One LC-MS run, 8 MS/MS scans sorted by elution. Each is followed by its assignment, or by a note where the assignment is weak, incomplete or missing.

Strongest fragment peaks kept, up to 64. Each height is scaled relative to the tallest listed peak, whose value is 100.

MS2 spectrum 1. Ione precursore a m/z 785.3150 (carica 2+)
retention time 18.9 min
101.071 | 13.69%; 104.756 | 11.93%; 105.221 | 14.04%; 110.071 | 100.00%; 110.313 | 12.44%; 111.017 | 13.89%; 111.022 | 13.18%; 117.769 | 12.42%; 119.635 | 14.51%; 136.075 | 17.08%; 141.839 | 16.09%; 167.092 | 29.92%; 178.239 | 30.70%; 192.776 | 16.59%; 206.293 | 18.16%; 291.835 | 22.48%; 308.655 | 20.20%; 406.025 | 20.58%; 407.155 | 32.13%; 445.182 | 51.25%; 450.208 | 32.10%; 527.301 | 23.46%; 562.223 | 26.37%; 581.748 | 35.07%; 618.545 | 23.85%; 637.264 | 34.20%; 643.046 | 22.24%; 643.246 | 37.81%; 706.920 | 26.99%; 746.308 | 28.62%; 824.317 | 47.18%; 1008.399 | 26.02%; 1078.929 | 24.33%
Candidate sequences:
#1 YDGHSTYPSHQYD	0.60
#2 something unlisted	0.40
Measured neutral mass: 1568.615 Da
Peak labels:
101.071	immonium Q
110.071	immonium H
136.075	immonium Y
407.155	y3-18
450.208	PSHQ internal
562.223	y4
637.264	b11(2+)
643.246	b6-18
746.308	y6
824.317	b7
1008.399	b9

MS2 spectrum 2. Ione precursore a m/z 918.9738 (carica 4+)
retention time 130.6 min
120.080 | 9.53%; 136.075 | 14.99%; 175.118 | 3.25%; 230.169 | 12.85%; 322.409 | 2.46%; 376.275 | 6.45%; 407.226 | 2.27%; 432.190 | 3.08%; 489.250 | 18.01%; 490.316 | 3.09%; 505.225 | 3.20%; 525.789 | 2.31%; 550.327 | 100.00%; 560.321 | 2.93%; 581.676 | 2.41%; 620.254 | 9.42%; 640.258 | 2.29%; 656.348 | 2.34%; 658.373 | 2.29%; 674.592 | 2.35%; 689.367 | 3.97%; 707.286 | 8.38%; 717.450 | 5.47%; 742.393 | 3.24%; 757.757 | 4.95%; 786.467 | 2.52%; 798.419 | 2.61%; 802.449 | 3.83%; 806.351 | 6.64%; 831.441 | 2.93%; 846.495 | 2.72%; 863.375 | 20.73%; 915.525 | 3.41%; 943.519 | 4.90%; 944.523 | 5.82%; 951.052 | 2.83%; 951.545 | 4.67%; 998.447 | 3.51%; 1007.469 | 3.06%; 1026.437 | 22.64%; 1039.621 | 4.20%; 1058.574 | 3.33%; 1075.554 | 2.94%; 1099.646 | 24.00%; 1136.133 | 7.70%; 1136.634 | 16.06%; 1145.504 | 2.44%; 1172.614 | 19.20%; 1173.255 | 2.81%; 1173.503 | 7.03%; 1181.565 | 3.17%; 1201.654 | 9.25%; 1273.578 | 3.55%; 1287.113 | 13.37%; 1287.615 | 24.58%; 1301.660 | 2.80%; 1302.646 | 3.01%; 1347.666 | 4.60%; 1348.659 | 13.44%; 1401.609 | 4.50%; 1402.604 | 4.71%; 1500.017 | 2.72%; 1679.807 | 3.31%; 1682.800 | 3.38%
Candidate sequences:
#1 [TMT6plex]-C[Carbamidomethyl]DDSVGYFVEPC[Carbamidomethyl]IIESK[TMT6plex]DPREPIMK[TMT6plex] via the M+1 peak	0.99
Modifications: a TMT 6/10/11-plex tag on the N-terminus, carbamidomethylation on C1, carbamidomethylation on C12, a TMT 6/10/11-plex tag on K17 and a TMT 6/10/11-plex tag on K25
Share of listed intensity explained: 69%
Cleavages seen: 14 of 24
Source protein: Multifunctional fusion protein (ALDH4A1, A0ABI7YPM2)
Taxon: Felis catus
Measured neutral mass: 3671.866 Da (M+1 peak)
Peak labels:
120.080	immonium F
136.075	immonium Y
230.169	cleaved tag
376.275	y1
505.225	b2
550.327	y7(2+)
560.321	SK[TMT6plex]D internal
620.254	b3
689.367	ESK[TMT6plex]D internal
707.286	b4
717.450	y4
757.757	y15(3+)
786.467	y9(2+)
806.351	b5
846.495	y5
863.375	b6
951.052	y12(2+)
951.545	y12(2+) iso1
998.447	a7
1026.437	b7
1099.646	y7
1136.133	y15(2+)
1136.634	y15(2+) iso1
1145.504	a8
1173.503	b8
1287.113	b18(2+)
1287.615	b18(2+) iso1
1401.609	b10
1402.604	b10 iso1

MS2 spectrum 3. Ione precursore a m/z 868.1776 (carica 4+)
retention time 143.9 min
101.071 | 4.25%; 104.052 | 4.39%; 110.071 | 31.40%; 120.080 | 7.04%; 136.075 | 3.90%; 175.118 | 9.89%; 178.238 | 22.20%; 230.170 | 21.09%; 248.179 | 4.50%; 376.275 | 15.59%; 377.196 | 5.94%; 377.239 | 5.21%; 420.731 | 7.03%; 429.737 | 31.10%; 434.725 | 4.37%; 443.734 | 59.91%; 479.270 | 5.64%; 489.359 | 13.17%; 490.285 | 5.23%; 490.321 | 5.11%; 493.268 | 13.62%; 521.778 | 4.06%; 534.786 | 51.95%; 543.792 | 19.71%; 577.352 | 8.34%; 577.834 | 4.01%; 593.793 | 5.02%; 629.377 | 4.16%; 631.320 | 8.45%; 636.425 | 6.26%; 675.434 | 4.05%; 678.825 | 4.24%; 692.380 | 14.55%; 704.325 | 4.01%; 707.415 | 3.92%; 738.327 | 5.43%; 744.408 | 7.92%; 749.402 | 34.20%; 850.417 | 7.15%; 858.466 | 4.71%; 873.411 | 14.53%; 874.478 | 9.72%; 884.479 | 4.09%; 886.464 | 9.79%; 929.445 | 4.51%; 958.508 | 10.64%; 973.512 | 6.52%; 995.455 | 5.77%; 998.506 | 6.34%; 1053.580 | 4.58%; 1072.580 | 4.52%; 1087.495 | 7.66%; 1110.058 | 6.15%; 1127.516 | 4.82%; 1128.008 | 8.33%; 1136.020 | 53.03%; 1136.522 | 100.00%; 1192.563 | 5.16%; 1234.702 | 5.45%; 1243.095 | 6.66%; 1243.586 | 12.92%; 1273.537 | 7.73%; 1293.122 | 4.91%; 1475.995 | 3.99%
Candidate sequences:
#1 [TMT6plex]-FLSN[Deamidated]GHVTIPGQQDK[TMT6plex]DMFQETMEAMR	0.99
Modifications: a TMT 6/10/11-plex tag on the N-terminus, deamidation on N4 and a TMT 6/10/11-plex tag on K15
Error: -2.0 ppm
Share of listed intensity explained: 69%
Cleavages seen: 15 of 25
Source protein: Myosin-9 (MYH9, A0ABI7YXZ1)
Taxon: Felis catus
Measured neutral mass: 3468.681 Da
Peak labels:
101.071	immonium Q
104.052	immonium M
110.071	immonium H
120.080	immonium F
175.118	y1
230.170	cleaved tag
377.196	y3
377.239	b1
434.725	b6-18(2+)
443.734	b6(2+)
490.321	b2
493.268	b7(2+)
534.786	b8-18(2+)
543.792	b8(2+)
577.352	b3
692.380	b4
738.327	y6
749.402	b5
858.466	a6
873.411	y12(2+)
886.464	b6
1087.495	y16(2+)
1127.516	y17-17(2+)
1128.008	y17-17(2+) iso1
1136.020	y17(2+)
1136.522	y17(2+) iso1
1192.563	y18(2+)
1243.095	y19(2+)
1243.586	y19(2+) iso1
1273.537	y10

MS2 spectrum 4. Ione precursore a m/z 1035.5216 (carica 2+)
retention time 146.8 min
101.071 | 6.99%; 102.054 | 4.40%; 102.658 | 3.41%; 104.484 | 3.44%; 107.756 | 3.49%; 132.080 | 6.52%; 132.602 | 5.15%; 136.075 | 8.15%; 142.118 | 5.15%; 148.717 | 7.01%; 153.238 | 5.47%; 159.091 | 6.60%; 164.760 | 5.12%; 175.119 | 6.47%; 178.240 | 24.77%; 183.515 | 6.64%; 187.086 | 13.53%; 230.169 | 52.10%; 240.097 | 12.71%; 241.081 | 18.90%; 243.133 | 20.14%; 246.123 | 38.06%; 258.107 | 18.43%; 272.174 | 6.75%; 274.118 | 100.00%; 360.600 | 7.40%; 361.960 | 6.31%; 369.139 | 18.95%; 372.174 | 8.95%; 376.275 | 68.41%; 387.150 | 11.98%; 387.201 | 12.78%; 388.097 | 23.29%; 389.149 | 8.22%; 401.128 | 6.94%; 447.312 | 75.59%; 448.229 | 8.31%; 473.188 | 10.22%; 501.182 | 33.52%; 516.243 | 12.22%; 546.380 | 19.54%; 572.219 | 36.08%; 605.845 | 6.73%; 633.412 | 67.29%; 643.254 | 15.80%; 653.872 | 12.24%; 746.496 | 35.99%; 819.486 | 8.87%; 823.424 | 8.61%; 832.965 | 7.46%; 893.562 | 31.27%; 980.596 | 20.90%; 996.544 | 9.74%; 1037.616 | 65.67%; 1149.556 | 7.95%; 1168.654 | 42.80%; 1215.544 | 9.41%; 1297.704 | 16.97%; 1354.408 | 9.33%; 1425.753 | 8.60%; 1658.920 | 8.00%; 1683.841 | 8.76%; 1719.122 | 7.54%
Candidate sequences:
#1 SWIEEQEMGSFLSVAK[TMT6plex]	0.99
Modifications: a TMT 6/10/11-plex tag on K16
Error: -2.7 ppm
Share of listed intensity explained: 68%
Cleavages seen: 14 of 15
Source protein: Cytosol aminopeptidase (LAP3, A0ABI7ZES9)
Taxon: Felis catus
Measured neutral mass: 2069.029 Da
Peak labels:
101.071	immonium Q
102.054	immonium E
159.091	immonium W
230.169	cleaved tag
240.097	EQ-18 internal
243.133	IE internal
246.123	a2
258.107	EQ internal
274.118	b2
369.139	EEQ-18 internal
372.174	IEE internal
376.275	y1
387.150	EEQ internal
387.201	b3
389.149	QEM internal
447.312	y2
516.243	b4
546.380	y3
633.412	y4
746.496	y5
893.562	y6
980.596	y7
1037.616	y8
1168.654	y9
1297.704	y10
1425.753	y11
1683.841	y13

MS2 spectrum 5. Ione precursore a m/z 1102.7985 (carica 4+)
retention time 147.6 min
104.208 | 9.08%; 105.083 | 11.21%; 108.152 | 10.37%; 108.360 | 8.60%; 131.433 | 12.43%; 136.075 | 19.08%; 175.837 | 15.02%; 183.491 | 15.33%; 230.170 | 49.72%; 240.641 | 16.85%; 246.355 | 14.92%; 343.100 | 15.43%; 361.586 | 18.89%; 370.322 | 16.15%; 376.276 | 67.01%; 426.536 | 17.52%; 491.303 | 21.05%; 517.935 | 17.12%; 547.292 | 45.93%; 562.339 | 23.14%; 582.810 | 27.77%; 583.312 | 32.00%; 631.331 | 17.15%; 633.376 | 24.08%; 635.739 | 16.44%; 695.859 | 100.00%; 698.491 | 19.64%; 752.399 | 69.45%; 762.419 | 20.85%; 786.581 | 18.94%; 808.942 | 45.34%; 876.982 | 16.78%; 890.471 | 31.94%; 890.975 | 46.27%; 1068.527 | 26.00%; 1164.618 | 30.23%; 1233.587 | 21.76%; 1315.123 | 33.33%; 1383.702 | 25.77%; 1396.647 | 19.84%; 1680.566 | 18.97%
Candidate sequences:
#1 [TMT6plex]-RHPYFYAPELLYYAEEYK[TMT6plex]GVFTEC[Carbamidomethyl]C[Carbamidomethyl]EAADK[TMT6plex] via the M+1 peak	0.90
Modifications: a TMT 6/10/11-plex tag on the N-terminus, a TMT 6/10/11-plex tag on K18, carbamidomethylation on C24, carbamidomethylation on C25 and a TMT 6/10/11-plex tag on K30
Share of listed intensity explained: 64%
Cleavages seen: 13 of 29
Source protein: Albumin (ALB, P49064)
Taxon: Felis catus
Measured neutral mass: 4407.165 Da (M+1 peak)
Peak labels:
136.075	immonium Y
230.170	cleaved tag
376.276	y1
491.303	y2
547.292	b6(2+)
562.339	y3
582.810	b7(2+)
583.312	b7(2+) iso1
631.331	b8(2+)
633.376	y4
695.859	b9(2+)
752.399	b10(2+)
762.419	y5
808.942	b11(2+)
890.471	b12(2+)
890.975	b12(2+) iso1
1068.527	y14(2+)
1164.618	b7

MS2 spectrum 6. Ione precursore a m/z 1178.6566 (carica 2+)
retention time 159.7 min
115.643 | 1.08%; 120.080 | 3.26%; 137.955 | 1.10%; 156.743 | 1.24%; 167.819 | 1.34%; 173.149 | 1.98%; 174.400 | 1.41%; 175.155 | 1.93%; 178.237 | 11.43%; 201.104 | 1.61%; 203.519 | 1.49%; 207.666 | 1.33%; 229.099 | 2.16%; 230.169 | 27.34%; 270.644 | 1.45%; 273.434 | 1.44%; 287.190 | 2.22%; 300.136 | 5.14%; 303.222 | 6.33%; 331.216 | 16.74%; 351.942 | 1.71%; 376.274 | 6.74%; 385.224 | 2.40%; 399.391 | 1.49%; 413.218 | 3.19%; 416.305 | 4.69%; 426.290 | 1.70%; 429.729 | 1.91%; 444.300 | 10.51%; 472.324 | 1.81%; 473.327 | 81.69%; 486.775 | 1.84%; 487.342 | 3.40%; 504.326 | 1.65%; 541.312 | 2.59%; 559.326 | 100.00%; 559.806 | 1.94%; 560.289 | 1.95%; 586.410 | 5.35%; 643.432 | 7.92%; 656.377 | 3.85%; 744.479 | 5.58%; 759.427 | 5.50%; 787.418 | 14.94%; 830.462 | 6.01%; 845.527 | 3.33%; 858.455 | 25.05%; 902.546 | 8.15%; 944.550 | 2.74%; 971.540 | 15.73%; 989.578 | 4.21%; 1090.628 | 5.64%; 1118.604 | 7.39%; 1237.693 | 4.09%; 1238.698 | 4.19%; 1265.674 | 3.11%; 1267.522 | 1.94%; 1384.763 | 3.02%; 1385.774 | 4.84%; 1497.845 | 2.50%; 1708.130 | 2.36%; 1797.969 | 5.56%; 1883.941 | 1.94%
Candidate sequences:
#1 [TMT6plex]-TLDPMAIFFTSGTTGLPK[TMT6plex] via the M+1 peak	0.99
Modifications: a TMT 6/10/11-plex tag on the N-terminus and a TMT 6/10/11-plex tag on K18
Share of listed intensity explained: 87%
Cleavages seen: 17 of 17
Source protein: medium-chain acyl-CoA ligase (ACSM1, A0ABI7Z394)
Taxon: Felis catus
Measured neutral mass: 2355.299 Da (M+1 peak)
Peak labels:
120.080	immonium F
201.104	PM-28 internal
229.099	PM internal
230.169	cleaved tag
300.136	PMA internal
303.222	a1
331.216	b1
376.274	y1
413.218	PMAI internal
416.305	a2
426.290	b2-18
444.300	b2
473.327	y2
541.312	b3-18
559.326	b3
560.289	PMAIF internal
586.410	y3
643.432	y4
656.377	b4
744.479	y5
759.427	a5
787.418	b5
830.462	a6
845.527	y6
858.455	b6
902.546	y7
971.540	b7
989.578	y8
1090.628	y9
1118.604	b8
1237.693	y10
1238.698	y10 iso1
1265.674	b9
1384.763	y11
1385.774	y11 iso1
1497.845	y12

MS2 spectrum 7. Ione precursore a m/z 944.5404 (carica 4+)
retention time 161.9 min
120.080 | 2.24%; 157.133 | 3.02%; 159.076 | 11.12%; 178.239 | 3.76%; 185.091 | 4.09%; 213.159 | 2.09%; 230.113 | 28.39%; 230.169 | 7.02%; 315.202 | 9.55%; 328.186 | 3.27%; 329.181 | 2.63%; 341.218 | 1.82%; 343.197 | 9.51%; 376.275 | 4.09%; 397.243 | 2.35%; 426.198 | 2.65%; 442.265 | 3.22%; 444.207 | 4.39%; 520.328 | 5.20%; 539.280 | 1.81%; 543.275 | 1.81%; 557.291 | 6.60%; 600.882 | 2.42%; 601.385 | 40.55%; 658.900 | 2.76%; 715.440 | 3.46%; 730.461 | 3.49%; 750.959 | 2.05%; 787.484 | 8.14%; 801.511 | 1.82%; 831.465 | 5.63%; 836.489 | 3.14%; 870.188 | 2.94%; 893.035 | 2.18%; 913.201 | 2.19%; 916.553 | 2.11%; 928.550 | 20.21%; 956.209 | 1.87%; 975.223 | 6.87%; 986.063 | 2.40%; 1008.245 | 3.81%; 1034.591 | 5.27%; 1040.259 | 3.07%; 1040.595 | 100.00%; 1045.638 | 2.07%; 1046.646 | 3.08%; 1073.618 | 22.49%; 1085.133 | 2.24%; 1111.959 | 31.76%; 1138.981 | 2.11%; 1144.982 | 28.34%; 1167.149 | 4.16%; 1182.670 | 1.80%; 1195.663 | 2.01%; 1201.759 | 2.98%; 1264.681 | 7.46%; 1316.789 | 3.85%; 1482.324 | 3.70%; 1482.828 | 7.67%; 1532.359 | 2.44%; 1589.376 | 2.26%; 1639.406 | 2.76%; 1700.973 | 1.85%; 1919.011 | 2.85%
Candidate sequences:
#1 TGAIVDVPVGEELLGRVVDALGNAIDGK[TMT6plex]GPIGSK[TMT6plex]	0.99
Modifications: a TMT 6/10/11-plex tag on K28 and a TMT 6/10/11-plex tag on K34
Error: +0.7 ppm
Share of listed intensity explained: 81%
Cleavages seen: 24 of 33
Source protein: ATP synthase subunit alpha (ATP5F1A, A0ABI7YD11)
Taxon: Felis catus
Measured neutral mass: 3774.132 Da
Peak labels:
159.076	b2
213.159	IV internal
230.113	b3
230.169	cleaved tag
315.202	a4
328.186	IVD internal
341.218	GAIV internal
343.197	b4
376.275	y1
442.265	b5
520.328	y3
539.280	b6-18
557.291	b6
601.385	y8(2+)
658.900	y9(2+)
715.440	y10(2+)
730.461	y5
750.959	y11(2+)
787.484	y6
836.489	y13(2+)
870.188	y22(3+)
893.035	y14(2+)
913.201	y23(3+)
928.550	y15(2+)
956.209	y24(3+)
975.223	y25(3+)
986.063	y16(2+)
1008.245	y26(3+)
1040.595	y27(3+)
1073.618	y28(3+)
1085.133	y18(2+)
1111.959	y29(3+)
1144.982	y30(3+)
1182.670	y31(3+)
1201.759	y8
1316.789	y9

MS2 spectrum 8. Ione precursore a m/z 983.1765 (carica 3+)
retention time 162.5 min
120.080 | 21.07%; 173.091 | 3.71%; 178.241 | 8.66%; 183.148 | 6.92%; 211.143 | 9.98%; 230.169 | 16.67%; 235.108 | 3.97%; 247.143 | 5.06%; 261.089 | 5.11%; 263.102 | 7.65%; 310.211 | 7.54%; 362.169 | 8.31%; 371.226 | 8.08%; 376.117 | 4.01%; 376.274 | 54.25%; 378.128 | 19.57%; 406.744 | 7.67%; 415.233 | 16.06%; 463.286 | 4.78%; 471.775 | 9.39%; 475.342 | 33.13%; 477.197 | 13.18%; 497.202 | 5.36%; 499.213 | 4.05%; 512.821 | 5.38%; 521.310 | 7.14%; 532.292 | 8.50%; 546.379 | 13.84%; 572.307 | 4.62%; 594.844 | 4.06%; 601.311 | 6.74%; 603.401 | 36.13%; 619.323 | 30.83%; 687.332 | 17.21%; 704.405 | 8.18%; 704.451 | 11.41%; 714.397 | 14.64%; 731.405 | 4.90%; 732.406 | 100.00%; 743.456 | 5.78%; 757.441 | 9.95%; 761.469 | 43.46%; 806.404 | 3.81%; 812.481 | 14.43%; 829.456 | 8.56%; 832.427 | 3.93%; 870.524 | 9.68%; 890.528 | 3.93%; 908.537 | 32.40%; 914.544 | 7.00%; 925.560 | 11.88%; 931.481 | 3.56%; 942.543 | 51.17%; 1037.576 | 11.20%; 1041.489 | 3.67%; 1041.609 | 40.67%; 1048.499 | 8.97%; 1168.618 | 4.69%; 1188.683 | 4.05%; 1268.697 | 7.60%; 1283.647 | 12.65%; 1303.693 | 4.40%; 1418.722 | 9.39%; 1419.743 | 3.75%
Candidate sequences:
#1 [TMT6plex]-SSQSLPIVFDDFVDMEFGTGAVK[TMT6plex]	0.99
Modifications: a TMT 6/10/11-plex tag on the N-terminus and a TMT 6/10/11-plex tag on K23
Error: -0.5 ppm
Share of listed intensity explained: 80%
Cleavages seen: 19 of 22
Source protein: Valine--tRNA ligase (VARS1, A0ABI7Y7N7)
Taxon: Felis catus
Measured neutral mass: 2946.508 Da
Peak labels:
120.080	immonium F
183.148	LP-28 internal
211.143	LP internal
230.169	cleaved tag
235.108	FD-28 internal
247.143	VF internal
261.089	ME internal
263.102	FD internal
310.211	PIV internal
362.169	VFD internal
376.117	DME internal
376.274	y1
378.128	FDD internal
475.342	y2
477.197	VFDD internal
532.292	b3
546.379	y3
572.307	PIVFD internal
601.311	b4-18
603.401	y4
619.323	b4
687.332	PIVFDD internal
704.451	y5
714.397	b5-18
732.406	b5
743.456	y6-18
761.469	y6
829.456	b6
890.528	y7-18
908.537	y7
914.544	a7
942.543	b7
1037.576	y8
1041.609	b8
1168.618	y9
1188.683	b9
1283.647	y10
1303.693	b10
1418.722	b11

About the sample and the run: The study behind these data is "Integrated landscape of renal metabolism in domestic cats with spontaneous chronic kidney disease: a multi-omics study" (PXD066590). Source organism: Felis catus. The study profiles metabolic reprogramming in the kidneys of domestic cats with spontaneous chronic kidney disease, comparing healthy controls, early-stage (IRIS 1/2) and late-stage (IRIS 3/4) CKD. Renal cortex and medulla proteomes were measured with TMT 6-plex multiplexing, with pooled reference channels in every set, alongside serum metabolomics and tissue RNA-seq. Conditions of this sample: material: kidney cortex. Enzymatic digestion was performed using trypsin. Spectra were acquired on Orbitrap Fusion Lumos.